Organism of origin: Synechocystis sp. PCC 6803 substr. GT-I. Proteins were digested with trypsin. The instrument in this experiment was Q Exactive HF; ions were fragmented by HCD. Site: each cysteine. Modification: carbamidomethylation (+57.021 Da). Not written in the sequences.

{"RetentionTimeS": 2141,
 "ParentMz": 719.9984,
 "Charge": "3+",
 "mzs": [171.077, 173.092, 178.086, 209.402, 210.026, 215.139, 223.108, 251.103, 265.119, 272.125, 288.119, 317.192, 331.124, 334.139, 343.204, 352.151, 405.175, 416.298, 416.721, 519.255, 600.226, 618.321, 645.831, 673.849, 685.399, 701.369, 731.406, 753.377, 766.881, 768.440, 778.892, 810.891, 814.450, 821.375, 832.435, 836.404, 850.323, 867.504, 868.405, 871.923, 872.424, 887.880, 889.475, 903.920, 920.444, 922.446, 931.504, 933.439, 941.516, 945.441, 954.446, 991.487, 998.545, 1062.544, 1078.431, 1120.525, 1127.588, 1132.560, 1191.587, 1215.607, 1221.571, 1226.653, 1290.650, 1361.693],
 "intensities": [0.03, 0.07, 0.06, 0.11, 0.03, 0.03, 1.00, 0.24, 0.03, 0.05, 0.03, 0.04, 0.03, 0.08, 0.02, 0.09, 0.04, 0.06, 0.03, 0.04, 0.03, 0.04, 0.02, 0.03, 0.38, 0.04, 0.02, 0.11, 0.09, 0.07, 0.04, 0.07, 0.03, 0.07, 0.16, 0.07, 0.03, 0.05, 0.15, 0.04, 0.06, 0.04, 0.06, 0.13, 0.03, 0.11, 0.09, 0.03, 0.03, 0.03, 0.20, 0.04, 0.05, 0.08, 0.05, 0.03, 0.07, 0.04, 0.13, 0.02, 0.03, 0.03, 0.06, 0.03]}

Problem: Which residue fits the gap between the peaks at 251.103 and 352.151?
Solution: Delta = 101.048; match: threonine (T) (residue mass 101.048).

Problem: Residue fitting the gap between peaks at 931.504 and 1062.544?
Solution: Subtraction gives 131.040, which matches the residue mass of methionine (M) (131.040).

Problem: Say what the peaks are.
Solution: y3 +RIK = 416.298; y6 +PGD = 685.399; y6^2 = 343.204; y7 +M[Oxidation] = 832.435; y7^2 = 416.721; y8 +V = 931.504; y9 +M = 1062.544; y10 +E = 1191.587; y11 +V = 1290.650; y11^2 = 645.831; y12 +A = 1361.693; y14^2 +GS = 753.377; y15^2 +D = 810.891; y16^2 +D = 868.405; y17^2 +A = 903.920; y18^2 +T = 954.446; b2 +SY = 251.103; b3 +T = 352.151; y7-CH4SO = 768.440; y8-CH4SO = 867.504; y9-CH4SO = 998.545; y10-CH4SO = 1127.588; y11-CH4SO = 1226.653; y15-CH4SO^2 = 778.892; y16-CH4SO^2 = 836.404; y17-CH4SO^2 = 871.923; y18-CH4SO^2 = 922.446; y18-H2O^2 = 945.441; b3-H2O = 334.139; b4-H2O = 405.175; b9-H2O = 850.323; b11-H2O = 1078.431; a2 = 223.108; int(TA) = 173.092; int(YT) = 265.119; int(TAD) = 288.119; int(DGSA) = 331.124; y17-CH4SO^2 iso1 = 872.424

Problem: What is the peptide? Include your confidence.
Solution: SYTADDGSAVEMVM[Oxidation]PGDRIK
Estimated probability: 0.99